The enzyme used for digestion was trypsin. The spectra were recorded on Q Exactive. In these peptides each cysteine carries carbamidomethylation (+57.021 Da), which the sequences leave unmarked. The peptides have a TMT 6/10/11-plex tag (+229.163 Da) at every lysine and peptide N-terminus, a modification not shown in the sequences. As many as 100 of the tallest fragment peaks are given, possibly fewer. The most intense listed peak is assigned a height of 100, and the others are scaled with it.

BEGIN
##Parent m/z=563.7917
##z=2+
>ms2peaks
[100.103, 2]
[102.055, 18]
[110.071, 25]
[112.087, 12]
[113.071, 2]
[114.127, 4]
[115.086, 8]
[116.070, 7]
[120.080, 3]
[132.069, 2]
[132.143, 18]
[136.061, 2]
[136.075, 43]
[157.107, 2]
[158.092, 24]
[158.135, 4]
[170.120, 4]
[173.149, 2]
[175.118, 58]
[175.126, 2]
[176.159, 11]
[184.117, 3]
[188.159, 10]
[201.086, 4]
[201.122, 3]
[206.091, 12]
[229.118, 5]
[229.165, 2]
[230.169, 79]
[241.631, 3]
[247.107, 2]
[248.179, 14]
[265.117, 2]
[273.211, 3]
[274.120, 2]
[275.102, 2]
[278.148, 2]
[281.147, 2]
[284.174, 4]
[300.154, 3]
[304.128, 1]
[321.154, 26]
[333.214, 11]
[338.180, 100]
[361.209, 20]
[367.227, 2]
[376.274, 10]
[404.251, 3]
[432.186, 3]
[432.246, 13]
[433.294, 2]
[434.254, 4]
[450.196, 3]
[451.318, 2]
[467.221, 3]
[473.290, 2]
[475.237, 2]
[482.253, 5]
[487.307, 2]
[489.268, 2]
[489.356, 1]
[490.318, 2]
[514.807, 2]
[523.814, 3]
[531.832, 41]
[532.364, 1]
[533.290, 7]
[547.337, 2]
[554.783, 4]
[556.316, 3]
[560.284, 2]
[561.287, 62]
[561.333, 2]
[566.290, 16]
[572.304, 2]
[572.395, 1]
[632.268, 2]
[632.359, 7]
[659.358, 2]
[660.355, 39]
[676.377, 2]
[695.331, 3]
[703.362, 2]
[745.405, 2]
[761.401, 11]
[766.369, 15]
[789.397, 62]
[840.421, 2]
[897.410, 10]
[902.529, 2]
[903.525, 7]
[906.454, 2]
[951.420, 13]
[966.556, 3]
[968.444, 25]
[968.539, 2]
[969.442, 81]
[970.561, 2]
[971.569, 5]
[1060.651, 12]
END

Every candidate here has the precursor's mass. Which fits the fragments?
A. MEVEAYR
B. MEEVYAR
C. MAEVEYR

C

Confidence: 99%
Peak assignments:
ion	m/z
imm(E)	102.055
imm(R-NH3)	112.087
imm(Y)	136.075
y1-H2O	157.107
y1-NH3	158.092
y1	175.118
int. AE	201.086
int. EV-CO	201.122
int. EV	229.118
whole tag	230.169
int. AEV	300.154
y2-NH3	321.154
a1	333.214
y2	338.180
b1	361.209
a2	404.251
b2	432.246
y3-NH3	450.196
y3	467.221
a3	533.290
parent-H2O^2	554.783
b3	561.287
y4	566.290
a4	632.359
b4	660.355
y5	695.331
a5	761.401
y6	766.369
b5	789.397